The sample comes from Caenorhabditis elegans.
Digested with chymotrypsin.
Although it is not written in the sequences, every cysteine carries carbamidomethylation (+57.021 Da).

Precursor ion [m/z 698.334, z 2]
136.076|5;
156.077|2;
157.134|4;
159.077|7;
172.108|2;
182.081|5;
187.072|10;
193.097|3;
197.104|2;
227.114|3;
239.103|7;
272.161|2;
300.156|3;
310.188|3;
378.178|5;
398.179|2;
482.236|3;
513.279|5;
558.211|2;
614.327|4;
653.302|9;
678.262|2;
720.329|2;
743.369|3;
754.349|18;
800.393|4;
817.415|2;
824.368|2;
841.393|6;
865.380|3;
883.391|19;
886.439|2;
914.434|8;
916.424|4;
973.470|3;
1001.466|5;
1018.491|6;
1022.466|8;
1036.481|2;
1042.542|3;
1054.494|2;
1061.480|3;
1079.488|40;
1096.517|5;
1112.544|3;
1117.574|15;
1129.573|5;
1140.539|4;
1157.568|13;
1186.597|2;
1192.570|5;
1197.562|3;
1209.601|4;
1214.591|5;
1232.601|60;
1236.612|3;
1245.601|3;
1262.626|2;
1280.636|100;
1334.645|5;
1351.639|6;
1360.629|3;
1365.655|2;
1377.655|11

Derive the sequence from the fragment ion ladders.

From precursor m/z 698.334 and charge 2+, the neutral mass comes to 1394.653 Da.

y ladder as read from the C-terminus, with water plus a proton (19.018) as the base:
y1 182.081: +163.063 = Y
y2 239.103: +57.022 = G
y4 482.236: +243.133 = perhaps D + K, or R + S (order unknown)
y6 653.302: +171.066 = perhaps G + N (order unknown)
y7 754.349: +101.047 = T
y8 883.391: +129.042 = E
y10 1096.517: +213.126 = perhaps G + R, or N + V (order unknown)
y11 1209.601: +113.084 = L/I
y12 1280.636: +71.035 = A
From: last y ion; to: whole peptide (MH+); difference: 115.02 = D

Take a proton (1.007) as the start and read the b series from the N-terminus:
b 187.072: +186.065 = perhaps W, or A + D, or E + G (order unknown)
b 300.156: +113.084 = L/I
b 513.279: +213.123 = perhaps G + R, or N + V (order unknown)
b 743.369: +230.090 = perhaps E + T, or M + V (order unknown)
b 800.393: +57.024 = G
b 914.434: +114.041 = N
b 1001.466: +87.032 = S
b 1157.568: +156.102 = R
b 1214.591: +57.023 = G
Last b -> MH+ - H2O (whole peptide): 163.06 = Y

These steps get as far as DAL{213.123}ETGNSRGY, leaving the gaps open. I and L are not distinguished.

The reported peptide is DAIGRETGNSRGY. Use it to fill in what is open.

213.123: GR, 213.123 by calculation
Total: 1394.654 Da calculated, 1394.653 Da from the precursor.

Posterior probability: 99%
Peak labels:
  182.081 y1 +Y
  239.103 y2 +G
  482.236 y4 +SR
  653.302 y6 +GN
  754.349 y7 +T
  883.391 y8 +E
  1096.517 y10 +GR
  1209.601 y11 +I
  1280.636 y12 +A
  187.072 b2 +DA
  300.156 b3 +I
  513.279 b5 +GR
  743.369 b7 +ET
  800.393 b8 +G
  914.434 b9 +N
  1001.466 b10 +S
  1157.568 b11 +R
  1214.591 b12 +G
  378.178 y3-NH3
  865.380 y8-H2O
  1022.466 y9-NH3
  1079.488 y10-NH3
  1192.570 y11-NH3
  1262.626 y12-H2O
  1140.539 b11-NH3
  1197.562 b12-NH3
  159.077 a2
  272.161 a3
  886.439 a9
  973.470 a10
  1129.573 a11
  1186.597 a12
  136.076 immonium Y